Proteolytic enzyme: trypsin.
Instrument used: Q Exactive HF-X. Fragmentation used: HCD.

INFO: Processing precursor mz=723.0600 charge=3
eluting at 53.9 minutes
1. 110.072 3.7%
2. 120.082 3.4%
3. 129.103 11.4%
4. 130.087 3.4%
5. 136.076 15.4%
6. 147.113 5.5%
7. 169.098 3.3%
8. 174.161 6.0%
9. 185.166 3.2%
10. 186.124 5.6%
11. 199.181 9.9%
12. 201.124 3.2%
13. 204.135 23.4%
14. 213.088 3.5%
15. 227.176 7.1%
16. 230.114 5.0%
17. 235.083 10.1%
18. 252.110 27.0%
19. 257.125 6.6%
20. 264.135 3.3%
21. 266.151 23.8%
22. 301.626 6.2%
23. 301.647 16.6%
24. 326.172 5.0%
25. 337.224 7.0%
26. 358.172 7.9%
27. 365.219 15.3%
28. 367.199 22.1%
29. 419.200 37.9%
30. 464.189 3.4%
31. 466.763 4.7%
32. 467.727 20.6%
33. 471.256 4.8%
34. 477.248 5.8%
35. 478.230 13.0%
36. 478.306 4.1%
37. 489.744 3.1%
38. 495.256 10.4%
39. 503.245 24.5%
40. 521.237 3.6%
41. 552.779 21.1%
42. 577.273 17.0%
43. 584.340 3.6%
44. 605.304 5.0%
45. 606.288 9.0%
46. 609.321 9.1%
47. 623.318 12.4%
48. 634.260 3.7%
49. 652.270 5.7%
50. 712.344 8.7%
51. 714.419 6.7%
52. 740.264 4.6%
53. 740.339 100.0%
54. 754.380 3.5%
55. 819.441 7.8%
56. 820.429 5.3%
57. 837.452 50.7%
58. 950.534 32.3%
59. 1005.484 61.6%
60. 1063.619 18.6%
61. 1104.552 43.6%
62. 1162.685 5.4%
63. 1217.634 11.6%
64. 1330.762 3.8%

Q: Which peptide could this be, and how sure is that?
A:
1) NHPDLYPPAVLLLTQQYGK, secure

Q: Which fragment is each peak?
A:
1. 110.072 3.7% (immonium H)
2. 120.082 3.4% (unassigned)
3. 129.103 11.4% (y1-18)
4. 130.087 3.4% (y1-17)
5. 136.076 15.4% (immonium Y)
6. 147.113 5.5% (y1)
7. 169.098 3.3% (int. PA)
8. 174.161 6.0% (unassigned)
9. 185.166 3.2% (unassigned)
10. 186.124 5.6% (y2-18)
11. 199.181 9.9% (int. LL-28)
12. 201.124 3.2% (unassigned)
13. 204.135 23.4% (y2)
14. 213.088 3.5% (int. PD)
15. 227.176 7.1% (int. LL)
16. 230.114 5.0% (int. TQ)
17. 235.083 10.1% (b2-17)
18. 252.110 27.0% (b2)
19. 257.125 6.6% (int. QQ)
20. 264.135 3.3% (unassigned)
21. 266.151 23.8% (int. PPA)
22. 301.626 6.2% (unassigned)
23. 301.647 16.6% (unassigned)
24. 326.172 5.0% (int. PDL)
25. 337.224 7.0% (unassigned)
26. 358.172 7.9% (int. TQQ)
27. 365.219 15.3% (int. PPAV)
28. 367.199 22.1% (y3)
29. 419.200 37.9% (b7^2+)
30. 464.189 3.4% (b4)
31. 466.763 4.7% (y8-18^2+)
32. 467.727 20.6% (b8^2+)
33. 471.256 4.8% (int. LTQQ)
34. 477.248 5.8% (y4-18)
35. 478.230 13.0% (y4-17)
36. 478.306 4.1% (int. PPAVL)
37. 489.744 3.1% (unassigned)
38. 495.256 10.4% (y4)
39. 503.245 24.5% (b9^2+)
40. 521.237 3.6% (int. TQQY)
41. 552.779 21.1% (b10^2+)
42. 577.273 17.0% (b5)
43. 584.340 3.6% (unassigned)
44. 605.304 5.0% (unassigned)
45. 606.288 9.0% (y5-17)
46. 609.321 9.1% (b11^2+)
47. 623.318 12.4% (y5)
48. 634.260 3.7% (unassigned)
49. 652.270 5.7% (unassigned)
50. 712.344 8.7% (a6)
51. 714.419 6.7% (y13^2+)
52. 740.264 4.6% (unassigned)
53. 740.339 100.0% (b6)
54. 754.380 3.5% (unassigned)
55. 819.441 7.8% (y7-18)
56. 820.429 5.3% (y7-17)
57. 837.452 50.7% (y7)
58. 950.534 32.3% (y8)
59. 1005.484 61.6% (b9)
60. 1063.619 18.6% (y9)
61. 1104.552 43.6% (b10)
62. 1162.685 5.4% (y10)
63. 1217.634 11.6% (b11)
64. 1330.762 3.8% (unassigned)